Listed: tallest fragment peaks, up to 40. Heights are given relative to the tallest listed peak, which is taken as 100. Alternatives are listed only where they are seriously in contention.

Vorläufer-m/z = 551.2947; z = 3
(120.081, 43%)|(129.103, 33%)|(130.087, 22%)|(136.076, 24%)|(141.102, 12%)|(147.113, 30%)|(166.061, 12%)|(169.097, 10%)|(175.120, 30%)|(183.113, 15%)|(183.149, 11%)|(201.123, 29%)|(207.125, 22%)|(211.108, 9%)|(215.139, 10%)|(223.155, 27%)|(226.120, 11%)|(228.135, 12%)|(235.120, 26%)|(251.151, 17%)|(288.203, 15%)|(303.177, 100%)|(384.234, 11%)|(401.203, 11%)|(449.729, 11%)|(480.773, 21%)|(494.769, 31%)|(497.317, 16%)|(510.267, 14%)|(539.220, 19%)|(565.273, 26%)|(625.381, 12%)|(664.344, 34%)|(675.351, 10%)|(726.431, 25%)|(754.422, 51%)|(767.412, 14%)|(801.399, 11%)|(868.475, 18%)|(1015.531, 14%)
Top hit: RLNLQEPHVFDQR
Match confidence: very strong, 99%
Alternative assignments: none
Error: +2.0 ppm
Backbone bonds with an ion: 9 of 12
Source protein: Cytochrome b-c1 complex subunit 7 (CELE_T02H6.11, Q9N5E4)
Residues: 57-69
Taxon: Caenorhabditis elegans
Precursor neutral mass: 1650.862 Da
Stretches of unproven order: R1-N3, F10-D11
Fragment assignments: 120.08 = imm. F | 175.12 = y1 | 207.13 = internal-PH-CO | 228.14 = internal-LN | 235.12 = internal-PH | 303.18 = y2 | 384.23 = b3 | 401.20 = y6²⁺ | 449.73 = y7²⁺ | 494.77 = b8²⁺ | 497.32 = b4 | 565.27 = y4 | 625.38 = b5 | 664.34 = y5 | 675.35 = b11²⁺ | 754.42 = b6 | 801.40 = y6

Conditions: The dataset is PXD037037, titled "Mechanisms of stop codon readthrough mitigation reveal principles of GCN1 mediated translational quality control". The study's record names Caenorhabditis elegans and Homo sapiens. The protein sample was treated with trypsin for digestion. Instrument and fragmentation method: Q Exactive HF, HCD.